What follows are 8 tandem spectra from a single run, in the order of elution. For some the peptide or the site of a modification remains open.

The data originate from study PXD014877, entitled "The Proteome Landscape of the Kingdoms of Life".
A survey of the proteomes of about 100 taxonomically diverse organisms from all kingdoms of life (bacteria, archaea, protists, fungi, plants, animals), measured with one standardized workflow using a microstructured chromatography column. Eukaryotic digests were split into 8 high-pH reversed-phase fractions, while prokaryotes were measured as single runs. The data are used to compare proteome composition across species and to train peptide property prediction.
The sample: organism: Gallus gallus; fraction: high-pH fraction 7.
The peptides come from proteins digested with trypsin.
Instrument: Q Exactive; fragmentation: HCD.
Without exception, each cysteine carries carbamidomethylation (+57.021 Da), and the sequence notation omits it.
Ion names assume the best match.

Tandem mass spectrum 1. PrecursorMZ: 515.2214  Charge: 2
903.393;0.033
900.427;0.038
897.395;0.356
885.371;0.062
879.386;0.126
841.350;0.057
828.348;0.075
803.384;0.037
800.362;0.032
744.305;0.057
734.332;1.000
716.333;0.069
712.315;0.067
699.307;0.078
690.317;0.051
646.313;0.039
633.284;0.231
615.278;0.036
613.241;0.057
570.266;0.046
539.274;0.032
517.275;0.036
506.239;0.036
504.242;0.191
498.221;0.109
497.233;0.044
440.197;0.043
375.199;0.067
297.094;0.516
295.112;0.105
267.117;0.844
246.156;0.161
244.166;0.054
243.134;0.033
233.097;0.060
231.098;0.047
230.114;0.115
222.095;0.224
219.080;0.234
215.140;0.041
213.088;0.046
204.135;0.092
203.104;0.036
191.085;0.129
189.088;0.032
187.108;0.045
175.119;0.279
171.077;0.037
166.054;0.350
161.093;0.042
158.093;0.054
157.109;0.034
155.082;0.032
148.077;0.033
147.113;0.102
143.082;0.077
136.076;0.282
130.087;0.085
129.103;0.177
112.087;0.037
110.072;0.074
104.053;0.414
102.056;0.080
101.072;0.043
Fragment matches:
y1+ +R 175.119
y2+ +A 246.156
y3+ +E 375.199
y4+ +E 504.242
y5+ +E 633.284
y6+ +T 734.332
y7+ +Y 897.395
b2+ +MY 295.112
y1-H2O+ 157.109
y1-NH3+ 158.093
y5-H2O+ 615.278
y7-H2O+ 879.386
y7-H2O++ 440.197
a2+ 267.117
internal TE-CO 203.104
internal TE-H2O 213.088
internal TE 231.098
Imm-E 102.056
Imm-M 104.053
Imm-R-NH3 112.087
Imm-Y 136.076
Possible peptides: {"MYTEEEAR isolated at M+1": "99%"}
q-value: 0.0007 | Residues the ladder does not order: none

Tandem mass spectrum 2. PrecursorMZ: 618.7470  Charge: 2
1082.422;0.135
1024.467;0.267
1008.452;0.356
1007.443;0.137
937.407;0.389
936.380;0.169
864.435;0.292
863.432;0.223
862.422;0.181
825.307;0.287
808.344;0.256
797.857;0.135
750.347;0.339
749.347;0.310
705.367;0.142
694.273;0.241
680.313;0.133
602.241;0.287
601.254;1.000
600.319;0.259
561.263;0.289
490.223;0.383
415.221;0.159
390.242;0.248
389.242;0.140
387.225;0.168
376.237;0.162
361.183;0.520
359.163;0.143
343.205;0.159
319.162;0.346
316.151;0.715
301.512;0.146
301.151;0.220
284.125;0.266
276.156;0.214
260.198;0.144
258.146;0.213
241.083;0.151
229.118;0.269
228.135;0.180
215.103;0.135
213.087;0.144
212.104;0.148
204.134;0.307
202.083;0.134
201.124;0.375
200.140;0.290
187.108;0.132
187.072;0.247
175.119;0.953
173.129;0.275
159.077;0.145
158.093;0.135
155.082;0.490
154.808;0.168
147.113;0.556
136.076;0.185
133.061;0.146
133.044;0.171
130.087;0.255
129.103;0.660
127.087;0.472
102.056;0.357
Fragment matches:
y1+ +K 147.113
y2+ +G 204.134
y3+ +D 319.162
y6+ +EMD 694.273
y7+ +M 825.307
y9+ +EQ 1082.422
b2+ +GP 155.082
b3+ +E 284.125
y1-H2O+ 129.103
y1-NH3+ 130.087
y2-NH3+ 187.108
y3-H2O+ 301.151
a2+ 127.087
Imm-E 102.056
Possible peptides: {"GPEQMEMDDGK": "99%"}
Error: -0.3 ppm | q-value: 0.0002 | Residues the ladder does not order: G1-P2, E6-D8

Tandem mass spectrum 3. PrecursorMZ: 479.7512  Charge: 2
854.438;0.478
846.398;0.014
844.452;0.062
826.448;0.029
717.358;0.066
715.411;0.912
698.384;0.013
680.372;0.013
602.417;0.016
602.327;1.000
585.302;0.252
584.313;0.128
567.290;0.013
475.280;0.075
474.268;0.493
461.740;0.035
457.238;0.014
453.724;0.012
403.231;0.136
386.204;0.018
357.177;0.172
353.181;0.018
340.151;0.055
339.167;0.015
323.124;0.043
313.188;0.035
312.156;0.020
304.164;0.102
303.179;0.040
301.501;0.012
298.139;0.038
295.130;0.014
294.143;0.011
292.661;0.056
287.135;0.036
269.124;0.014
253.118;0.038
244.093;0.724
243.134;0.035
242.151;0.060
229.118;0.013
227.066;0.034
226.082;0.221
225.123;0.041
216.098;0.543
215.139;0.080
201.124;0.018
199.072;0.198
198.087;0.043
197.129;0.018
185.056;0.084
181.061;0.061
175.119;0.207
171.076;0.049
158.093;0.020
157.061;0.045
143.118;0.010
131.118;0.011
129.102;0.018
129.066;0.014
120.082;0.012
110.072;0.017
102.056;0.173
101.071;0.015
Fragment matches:
y1+ +R 175.119
y2+ +E 304.164
y3+ +V 403.231
y4+ +A 474.268
y5+ +Q 602.327
y6+ +I 715.411
y7+ +E 844.452
b2+ +NE 244.093
b3+ +I 357.177
y1-NH3+ 158.093
y2-NH3+ 287.135
y3-NH3+ 386.204
y4-NH3+ 457.238
y5-H2O+ 584.313
y5-NH3+ 585.302
y5-H2O++ 292.661
y6-NH3+ 698.384
y7-H2O+ 826.448
b2-H2O+ 226.082
b2-NH3+ 227.066
b3-H2O+ 339.167
b3-NH3+ 340.151
a2+ 216.098
internal VE-CO 201.124
internal EI-CO 215.139
internal EI-H2O 225.123
internal VE 229.118
internal IQ 242.151
internal EI 243.134
internal IQA 313.188
Imm-Q 101.071
Imm-E 102.056
Possible peptides: {"NEIQAVER": "99%"}
Error: -0.1 ppm | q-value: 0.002 | Residues the ladder does not order: none

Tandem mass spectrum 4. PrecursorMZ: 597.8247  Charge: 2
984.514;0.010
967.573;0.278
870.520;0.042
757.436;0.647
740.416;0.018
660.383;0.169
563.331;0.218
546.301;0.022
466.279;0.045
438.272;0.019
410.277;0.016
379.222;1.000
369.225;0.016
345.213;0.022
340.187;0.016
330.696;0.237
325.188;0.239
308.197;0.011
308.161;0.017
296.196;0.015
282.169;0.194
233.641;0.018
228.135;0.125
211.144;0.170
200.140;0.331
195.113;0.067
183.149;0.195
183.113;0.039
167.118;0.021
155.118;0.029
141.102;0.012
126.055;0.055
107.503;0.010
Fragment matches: none
Possible peptides: unknown

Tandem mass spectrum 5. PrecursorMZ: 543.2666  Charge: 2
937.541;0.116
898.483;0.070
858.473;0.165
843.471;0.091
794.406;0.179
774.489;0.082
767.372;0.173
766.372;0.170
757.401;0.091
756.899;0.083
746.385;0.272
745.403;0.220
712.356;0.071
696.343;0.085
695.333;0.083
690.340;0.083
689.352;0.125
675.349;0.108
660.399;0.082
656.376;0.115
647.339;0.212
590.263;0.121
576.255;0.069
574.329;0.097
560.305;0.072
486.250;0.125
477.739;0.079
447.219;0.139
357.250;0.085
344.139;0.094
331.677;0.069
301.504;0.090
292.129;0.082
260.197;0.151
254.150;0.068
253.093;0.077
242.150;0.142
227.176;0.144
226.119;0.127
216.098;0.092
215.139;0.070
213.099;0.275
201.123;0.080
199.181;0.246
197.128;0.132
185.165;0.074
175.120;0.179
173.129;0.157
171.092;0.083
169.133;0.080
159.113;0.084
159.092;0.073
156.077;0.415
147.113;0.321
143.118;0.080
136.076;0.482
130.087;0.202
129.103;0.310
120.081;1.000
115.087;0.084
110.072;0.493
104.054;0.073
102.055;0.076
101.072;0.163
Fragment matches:
y1+ +K 147.113
y4+ +ANN[Deamidated] 447.219
y5+ +I 560.305
y6+ +S 647.339
y7+ +F 794.406
b3+ +SGF 292.129
y1-H2O+ 129.103
y1-NH3+ 130.087
Imm-F 120.081
Possible peptides: {"SGFFSIANN[Deamidated]K": "75%", "SGFFSIAN[Deamidated]NK": "20%"}

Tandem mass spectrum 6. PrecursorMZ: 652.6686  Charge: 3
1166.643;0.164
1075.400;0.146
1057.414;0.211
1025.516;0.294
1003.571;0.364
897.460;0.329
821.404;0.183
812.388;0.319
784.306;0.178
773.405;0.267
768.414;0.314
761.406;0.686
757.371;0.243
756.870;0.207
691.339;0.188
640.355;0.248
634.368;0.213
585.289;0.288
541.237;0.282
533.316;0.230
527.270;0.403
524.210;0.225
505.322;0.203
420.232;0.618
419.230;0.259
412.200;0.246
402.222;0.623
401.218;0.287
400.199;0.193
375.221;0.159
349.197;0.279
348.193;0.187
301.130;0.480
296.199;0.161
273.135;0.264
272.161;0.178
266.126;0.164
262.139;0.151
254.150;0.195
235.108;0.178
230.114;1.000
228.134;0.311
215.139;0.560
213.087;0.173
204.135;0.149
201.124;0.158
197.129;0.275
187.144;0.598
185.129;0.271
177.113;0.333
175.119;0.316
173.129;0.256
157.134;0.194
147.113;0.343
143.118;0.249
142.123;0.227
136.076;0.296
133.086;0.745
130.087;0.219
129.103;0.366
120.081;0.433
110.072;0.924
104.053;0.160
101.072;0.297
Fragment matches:
y1+ +R 175.119
y4+ +SQH 527.270
y5+ +L 640.355
y6+ +Q 768.414
y7+ +E 897.460
y8+ +Q 1025.516
y12++ 756.870
b2+ +LT 215.139
y13-NH3++ 812.388
b2-H2O+ 197.129
b3-H2O+ 296.199
a2+ 187.144
Imm-Q 101.072
Imm-M 104.053
Imm-H 110.072
y12++ M+1 757.371
Possible peptides: {"LTVQMNELQEQLSQHR isolated at M+2": "99%"}
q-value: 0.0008 | Residues the ladder does not order: L1-T2, V3-Q4, M5-L8, S13-H15

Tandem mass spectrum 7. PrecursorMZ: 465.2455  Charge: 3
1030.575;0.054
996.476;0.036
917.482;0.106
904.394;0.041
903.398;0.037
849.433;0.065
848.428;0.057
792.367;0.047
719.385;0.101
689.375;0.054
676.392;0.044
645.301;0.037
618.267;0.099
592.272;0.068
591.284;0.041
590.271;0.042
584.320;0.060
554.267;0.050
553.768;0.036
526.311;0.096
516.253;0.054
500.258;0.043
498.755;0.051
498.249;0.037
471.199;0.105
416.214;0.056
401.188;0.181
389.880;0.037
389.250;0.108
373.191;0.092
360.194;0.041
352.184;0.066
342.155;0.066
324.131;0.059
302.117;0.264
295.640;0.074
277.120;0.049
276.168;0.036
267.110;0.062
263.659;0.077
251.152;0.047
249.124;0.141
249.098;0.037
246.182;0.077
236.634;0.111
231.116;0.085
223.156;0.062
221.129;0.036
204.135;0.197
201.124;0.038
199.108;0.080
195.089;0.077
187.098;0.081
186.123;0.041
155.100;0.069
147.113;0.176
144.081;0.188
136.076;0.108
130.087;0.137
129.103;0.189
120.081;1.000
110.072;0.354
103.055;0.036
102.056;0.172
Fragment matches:
y2+ +TR 276.168
y3+ +L 389.250
y4+ +H 526.311
y4++ 263.659
y5+ +Y 689.375
y7+ +DI 917.482
y8+ +I 1030.575
y9++ +H 584.320
y9+++ 389.880
b5+ 592.272
y3-H2O++ 186.123
a2+ 199.108
Imm-E 102.056
Imm-H 110.072
Imm-Y 136.076
Possible peptides: {"PEHIDIYHLTR": "95%"}
Error: -0.2 ppm | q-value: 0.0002 | Residues the ladder does not order: P1-E2, T10-R11

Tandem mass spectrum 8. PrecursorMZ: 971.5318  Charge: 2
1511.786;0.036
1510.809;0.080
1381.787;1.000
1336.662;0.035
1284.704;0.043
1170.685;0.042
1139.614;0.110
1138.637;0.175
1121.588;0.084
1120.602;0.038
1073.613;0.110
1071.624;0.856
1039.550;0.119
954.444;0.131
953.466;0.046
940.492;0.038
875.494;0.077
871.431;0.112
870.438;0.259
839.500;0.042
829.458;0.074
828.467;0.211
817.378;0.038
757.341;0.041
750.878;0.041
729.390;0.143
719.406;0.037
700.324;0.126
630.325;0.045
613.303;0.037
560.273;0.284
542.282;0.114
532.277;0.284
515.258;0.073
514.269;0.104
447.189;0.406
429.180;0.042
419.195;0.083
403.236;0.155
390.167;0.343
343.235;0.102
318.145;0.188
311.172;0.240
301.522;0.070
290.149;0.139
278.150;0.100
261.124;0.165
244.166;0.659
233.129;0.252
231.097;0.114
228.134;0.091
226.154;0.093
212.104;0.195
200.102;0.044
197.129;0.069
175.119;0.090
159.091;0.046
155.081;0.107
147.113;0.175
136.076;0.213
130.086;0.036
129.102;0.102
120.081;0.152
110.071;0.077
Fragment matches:
y1+ +K 147.113
y2+ +P 244.166
y3+ +V 343.235
y6+ +NYV 719.406
y8+ +GV 875.494
y10+ +PV 1071.624
y11+ +V 1170.685
y13+ +PN 1381.787
b5+ 560.273
b8+ +PNV 870.438
y1-H2O+ 129.102
y1-NH3+ 130.086
y2-H2O+ 226.154
a5+ 532.277
internal PNV 311.172
internal GPY 318.145
internal PYQ[Deamidated] 390.167
internal GPYQ[Deamidated] 447.189
internal PVGVNY 630.325
Imm-Y 136.076
Possible peptides: {"IGPYQ[Deamidated]PNVPVGVNYVVPK isolated at M+1": "90%"}
Residues the ladder does not order: I1-Q5, P6-N7, P9-V10, G11-V12, N13-V15